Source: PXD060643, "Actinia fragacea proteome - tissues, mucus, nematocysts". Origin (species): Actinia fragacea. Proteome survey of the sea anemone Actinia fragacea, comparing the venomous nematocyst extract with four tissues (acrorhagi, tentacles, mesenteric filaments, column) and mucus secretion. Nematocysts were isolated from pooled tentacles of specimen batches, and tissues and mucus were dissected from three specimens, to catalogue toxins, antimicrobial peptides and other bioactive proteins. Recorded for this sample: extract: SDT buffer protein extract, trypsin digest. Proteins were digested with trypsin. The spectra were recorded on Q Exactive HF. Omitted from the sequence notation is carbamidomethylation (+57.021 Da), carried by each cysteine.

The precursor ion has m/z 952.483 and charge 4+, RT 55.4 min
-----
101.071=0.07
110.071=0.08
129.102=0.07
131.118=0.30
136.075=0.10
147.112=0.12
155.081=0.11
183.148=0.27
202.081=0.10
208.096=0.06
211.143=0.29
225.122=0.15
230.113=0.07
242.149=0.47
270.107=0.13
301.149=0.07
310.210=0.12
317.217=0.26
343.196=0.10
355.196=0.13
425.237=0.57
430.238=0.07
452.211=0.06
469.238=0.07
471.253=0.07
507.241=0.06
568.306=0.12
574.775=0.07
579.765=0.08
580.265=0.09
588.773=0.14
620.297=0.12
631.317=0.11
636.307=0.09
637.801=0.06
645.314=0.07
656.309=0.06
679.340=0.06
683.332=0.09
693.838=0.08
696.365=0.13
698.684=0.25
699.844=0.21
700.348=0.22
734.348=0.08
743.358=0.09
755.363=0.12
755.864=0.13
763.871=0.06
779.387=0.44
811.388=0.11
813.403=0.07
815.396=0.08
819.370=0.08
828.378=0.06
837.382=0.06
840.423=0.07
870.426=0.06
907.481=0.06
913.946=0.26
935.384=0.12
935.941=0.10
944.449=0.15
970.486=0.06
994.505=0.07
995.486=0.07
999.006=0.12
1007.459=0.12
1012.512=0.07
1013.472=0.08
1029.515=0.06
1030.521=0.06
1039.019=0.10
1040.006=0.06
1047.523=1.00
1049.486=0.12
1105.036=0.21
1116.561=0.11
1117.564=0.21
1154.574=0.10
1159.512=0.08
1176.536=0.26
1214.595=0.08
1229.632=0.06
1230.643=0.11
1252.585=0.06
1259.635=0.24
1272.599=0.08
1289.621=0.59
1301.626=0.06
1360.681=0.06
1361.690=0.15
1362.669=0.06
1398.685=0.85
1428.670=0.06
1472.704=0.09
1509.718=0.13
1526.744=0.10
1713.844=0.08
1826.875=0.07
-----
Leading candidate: LQTQYNQHYIPIVDPGISNVQPSGSYKPYSDGLK [firm, 99%]
Mods: none; Molecular formula: C172H260N44O54; Explained intensity: 74%; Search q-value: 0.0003; Neutral mass: 3805.903 Da
Matched peaks:
147.11 y1
317.22 y3
779.39 y7
907.48 y8
1214.60 y11
1301.63 y12
1398.69 y13
699.84 y13 2+
1526.74 y14
763.87 y14 2+
813.40 y15 2+
870.43 y16 2+
1826.88 y17
913.95 y17 2+
970.49 y18 2+
999.01 y19 2+
1047.52 y20 2+
698.68 y20 3+
1105.04 y21 2+
1154.57 y22 2+
1259.64 y24 2+
242.15 b2
343.20 b3
471.25 b4
1013.47 b8
507.24 b8 2+
1176.54 b9
588.77 b9 2+
1289.62 b10
645.31 b10 2+
693.84 b11 2+
1713.84 b14
129.10 y1-H2O
1509.72 y14-NH3
755.36 y14-NH3 2+
1039.02 y20-NH3 2+
225.12 b2-NH3
1159.51 b9-NH3
579.77 b9-H2O 2+
580.27 b9-NH3 2+
1272.60 b10-NH3
636.31 b10-H2O 2+
155.08 int(PG)
183.15 int(IP-CO)
202.08 int(SN)
211.14 int(IP)
230.11 int(QT)
270.11 int(DPG)
301.15 int(SNV)
310.21 int(PIV)
355.20 int(PGIS)
425.24 int(PIVD)
469.24 int(PGISN)
568.31 int(PGISNV)
620.30 int(PSGSYK)
101.07 immonium Q
110.07 immonium H
136.08 immonium Y
700.35 y13 2+ M+1
755.86 y14-NH3 2+ M+1